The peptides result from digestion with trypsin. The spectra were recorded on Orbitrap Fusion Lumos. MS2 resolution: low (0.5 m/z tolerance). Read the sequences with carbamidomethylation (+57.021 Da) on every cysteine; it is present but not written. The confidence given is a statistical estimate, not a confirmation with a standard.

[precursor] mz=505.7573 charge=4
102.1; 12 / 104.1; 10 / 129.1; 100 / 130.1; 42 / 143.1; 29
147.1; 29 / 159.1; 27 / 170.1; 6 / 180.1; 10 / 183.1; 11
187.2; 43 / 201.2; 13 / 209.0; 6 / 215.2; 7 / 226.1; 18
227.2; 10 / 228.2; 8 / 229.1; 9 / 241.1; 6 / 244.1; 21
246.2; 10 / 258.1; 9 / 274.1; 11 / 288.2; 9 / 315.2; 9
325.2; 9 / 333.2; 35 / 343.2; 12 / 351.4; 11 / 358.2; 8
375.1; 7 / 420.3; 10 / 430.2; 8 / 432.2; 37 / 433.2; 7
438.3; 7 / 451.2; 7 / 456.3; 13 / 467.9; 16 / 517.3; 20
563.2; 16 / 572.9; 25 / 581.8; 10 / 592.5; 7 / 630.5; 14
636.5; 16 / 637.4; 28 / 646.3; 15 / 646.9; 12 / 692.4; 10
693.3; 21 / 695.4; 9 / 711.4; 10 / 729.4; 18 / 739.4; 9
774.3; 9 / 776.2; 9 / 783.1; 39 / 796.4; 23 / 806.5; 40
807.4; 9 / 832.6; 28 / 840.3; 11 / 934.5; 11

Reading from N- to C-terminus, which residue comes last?
Residue: lysine (K).

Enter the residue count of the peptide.
Peptide length = 17 residues.

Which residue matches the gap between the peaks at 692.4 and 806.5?
The gap comes to 114.1. The residue that fits is asparagine (N), residue mass 114.0.

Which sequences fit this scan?
  LDKVSWEEVKNEMVGEK (prob. 0.99)

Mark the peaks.
147.1 y1; 333.2 y3; 432.2 y4; 563.2 y5; 692.4 y6; 806.5 y7; 934.5 y8; 467.9 y8^2; 517.3 y9^2; 581.8 y10^2; 646.3 y11^2; 739.4 y12^2; 783.1 y13^2; 832.6 y14^2; 229.1 b2; 456.3 b4; 729.4 b6; 430.2 b7^2; 129.1 y1-18; 258.1 y2-18; 438.3 b4-18; 711.4 b6-18; 201.2 a2; 104.1 immonium M; 159.1 immonium W; 433.2 y4+i; 807.4 y7+i